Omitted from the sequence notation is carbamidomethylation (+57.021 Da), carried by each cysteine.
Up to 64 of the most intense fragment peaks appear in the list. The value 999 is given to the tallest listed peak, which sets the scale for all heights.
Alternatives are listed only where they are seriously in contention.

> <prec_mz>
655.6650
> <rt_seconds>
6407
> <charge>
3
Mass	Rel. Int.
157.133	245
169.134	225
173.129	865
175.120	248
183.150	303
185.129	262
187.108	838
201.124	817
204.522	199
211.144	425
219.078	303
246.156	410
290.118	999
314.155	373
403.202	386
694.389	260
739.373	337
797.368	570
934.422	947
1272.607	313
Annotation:
internal-AL-28	157.133
a2	173.129
y1	175.120
internal-AL	185.129
b2	201.124
y2	246.156
internal-SMA	290.118
b3-18	314.155
b4	403.202
y7	797.368
y8	934.422
Possible sequences:
  ISMALLAM[+15.9949]AIHSMGFEAR (probable)
Matched intensity: 66% | Bond coverage: 6 of 17 | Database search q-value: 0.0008

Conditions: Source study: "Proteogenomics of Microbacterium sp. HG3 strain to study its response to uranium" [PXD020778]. Species sampled: Microbacterium sp. Experimental condition: strain: HG3. For digestion, trypsin was used. The spectra were recorded on Q Exactive HF.